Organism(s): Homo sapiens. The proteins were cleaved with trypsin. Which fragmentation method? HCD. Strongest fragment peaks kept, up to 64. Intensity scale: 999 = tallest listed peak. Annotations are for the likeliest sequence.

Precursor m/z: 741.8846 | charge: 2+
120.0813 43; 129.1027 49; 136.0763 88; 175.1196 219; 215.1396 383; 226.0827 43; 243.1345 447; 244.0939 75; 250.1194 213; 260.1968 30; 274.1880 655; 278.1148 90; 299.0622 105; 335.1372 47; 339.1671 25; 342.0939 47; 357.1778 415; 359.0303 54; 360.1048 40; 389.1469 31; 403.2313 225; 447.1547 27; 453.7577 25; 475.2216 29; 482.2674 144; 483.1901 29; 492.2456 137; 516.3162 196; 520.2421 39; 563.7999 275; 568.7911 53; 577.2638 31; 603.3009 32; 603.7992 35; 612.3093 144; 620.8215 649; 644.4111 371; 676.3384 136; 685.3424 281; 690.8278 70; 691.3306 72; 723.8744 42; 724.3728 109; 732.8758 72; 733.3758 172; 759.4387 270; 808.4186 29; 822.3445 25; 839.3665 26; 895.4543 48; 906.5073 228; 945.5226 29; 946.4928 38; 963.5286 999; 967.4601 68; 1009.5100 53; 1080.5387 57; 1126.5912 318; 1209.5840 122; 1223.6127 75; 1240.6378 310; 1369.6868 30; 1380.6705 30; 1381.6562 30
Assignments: 120.08 [imm. F] | 136.08 [imm. Y] | 175.12 [y1] | 215.14 [a2] | 226.08 [internal EN-H2O] | 243.13 [b2] | 244.09 [internal EN] | 250.12 [internal NY-CO] | 274.19 [y2] | 278.11 [internal NY] | 335.14 [internal NYG] | 339.17 [b3-H2O] | 357.18 [b3] | 403.23 [y3] | 453.76 [y7 2+] | 475.22 [b8-H2O 2+] | 482.27 [y8 2+] | 483.19 [internal YGFD] | 492.25 [a4] | 516.32 [y4] | 520.24 [b4] | 563.80 [y9 2+] | 577.26 [b5] | 612.31 [y10-NH3 2+] | 620.82 [y10 2+] | 644.41 [y5] | 676.34 [y11-H2O 2+] | 685.34 [y11 2+] | 732.88 [parent-H2O 2+] | 733.38 [parent-NH3 2+] | 759.44 [y6] | 839.37 [b7] | 906.51 [y7] | 945.52 [y8-H2O] | 963.53 [y8] | 967.46 [b8] | 1080.54 [b9] | 1126.59 [y9] | 1209.58 [b10] | 1223.61 [y10-NH3] | 1240.64 [y10] | 1369.69 [y11]
Interpretation: LENYGFDKIEVR 99%
PTMs: none
Formula: C67H103N17O21
Backbone bonds with an ion: 11 of 11
Precursor neutral mass: 1481.755 Da